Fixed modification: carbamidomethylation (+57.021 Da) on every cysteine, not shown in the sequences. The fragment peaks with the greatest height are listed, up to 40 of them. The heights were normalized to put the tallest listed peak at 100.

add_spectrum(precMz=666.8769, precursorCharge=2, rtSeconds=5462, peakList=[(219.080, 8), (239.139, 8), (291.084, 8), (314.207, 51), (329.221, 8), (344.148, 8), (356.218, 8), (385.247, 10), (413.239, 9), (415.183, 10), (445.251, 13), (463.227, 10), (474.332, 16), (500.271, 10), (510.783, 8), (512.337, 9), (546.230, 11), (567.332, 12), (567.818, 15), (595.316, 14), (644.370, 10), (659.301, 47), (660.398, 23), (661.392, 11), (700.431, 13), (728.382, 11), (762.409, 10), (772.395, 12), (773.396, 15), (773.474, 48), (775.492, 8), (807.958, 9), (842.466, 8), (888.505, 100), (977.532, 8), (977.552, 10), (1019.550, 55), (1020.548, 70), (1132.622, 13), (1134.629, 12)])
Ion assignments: 474.332 = y4; 660.398 = y6 +DA; 773.474 = y7 +I; 888.505 = y8 +D; 1019.550 = y9 +M; 1132.622 = y10 +L; 314.207 = b3 +SLL; 445.251 = b4 +M; 344.148 = internal DID; 413.239 = internal IDAL; 415.183 = internal DIDA; 1020.548 = y9 isotope
Top candidate: SLLMDIDALITK (0.99)
Formula: C59H105N13O19S | Calculated monoisotopic mass: 1331.7370 Da | Error: +1.7 ppm | Intensity explained: 56% | Bond coverage: 6 of 11 | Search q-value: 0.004 | Source protein: Tryptophan 2,3-dioxygenase (BJG266_LOCUS35067, A0A813U5I6) | Precursor neutral mass: 1331.739 Da | Termini: one end was not made by the enzyme | Residues whose order the peaks leave open: S1-L2, D7-A8, L9-K12

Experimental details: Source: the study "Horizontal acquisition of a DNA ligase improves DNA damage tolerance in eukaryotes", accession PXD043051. Species of origin: Adineta vaga. The sample: material: whole animal soluble protein extract. Proteolysis was carried out with trypsin. The instrument used was timsTOF Pro.